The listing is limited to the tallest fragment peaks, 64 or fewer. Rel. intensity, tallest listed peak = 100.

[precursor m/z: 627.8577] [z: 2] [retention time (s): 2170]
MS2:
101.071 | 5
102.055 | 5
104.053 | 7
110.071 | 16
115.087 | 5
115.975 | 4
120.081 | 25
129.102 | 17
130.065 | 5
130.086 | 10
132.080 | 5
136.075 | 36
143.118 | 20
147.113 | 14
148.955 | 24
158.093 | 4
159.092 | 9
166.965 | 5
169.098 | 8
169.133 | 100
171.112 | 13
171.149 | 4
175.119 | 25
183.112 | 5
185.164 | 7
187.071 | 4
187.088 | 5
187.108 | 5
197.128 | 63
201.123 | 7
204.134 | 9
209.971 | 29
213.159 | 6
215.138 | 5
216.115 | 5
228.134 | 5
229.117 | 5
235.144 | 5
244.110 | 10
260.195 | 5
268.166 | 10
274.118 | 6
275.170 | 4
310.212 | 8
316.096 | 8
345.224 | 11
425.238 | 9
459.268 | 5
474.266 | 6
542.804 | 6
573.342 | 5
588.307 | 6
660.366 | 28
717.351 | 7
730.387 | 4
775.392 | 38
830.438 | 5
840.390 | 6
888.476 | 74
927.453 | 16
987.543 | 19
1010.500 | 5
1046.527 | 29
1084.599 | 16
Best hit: VAPVLDSVEGLR [secure, 99%]
PTMs: none; Formula: C55H95N15O18; Bond coverage: 8 of 11; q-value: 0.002; Source protein: D-isomer specific 2-hydroxyacid dehydrogenase NAD-binding domain-containing protein (PCOR1329_LOCUS49958, A0ABN9UMR1); Residues: 39-50; Measured neutral mass: 1253.701 Da
Identified fragments:
| m/z | ion |
|---|---|
| 888.476 | y8 |
| 775.392 | y7 |
| 660.366 | y6 |
| 175.119 | y1 |
| 143.118 | a2 |
| 987.543 | y9 |
| 1084.599 | y10 |
| 171.112 | b2 |
| 345.224 | y3 |
| 268.166 | b3 |
| 425.238 | internal-PVLD |
| 310.212 | internal-PVL |
| 474.266 | y4 |
| 542.804 | y10²⁺ |
| 102.055 | E immonium |
| 158.093 | y1-NH3 |

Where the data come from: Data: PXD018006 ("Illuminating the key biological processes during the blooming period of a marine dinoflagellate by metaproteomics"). The biological material was derived from Prorocentrum donghaiense. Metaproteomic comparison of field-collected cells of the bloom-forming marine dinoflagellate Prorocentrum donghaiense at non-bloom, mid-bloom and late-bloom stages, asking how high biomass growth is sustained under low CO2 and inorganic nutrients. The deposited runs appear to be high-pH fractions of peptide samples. Recorded for this sample: material: cells (field phytoplankton); setting: coastal sea, dinoflagellate bloom area; extract: tryptic peptides, high-pH reversed-phase fraction. Digestion of the proteins employed trypsin. Instrument = Q Exactive HF; fragmentation = HCD.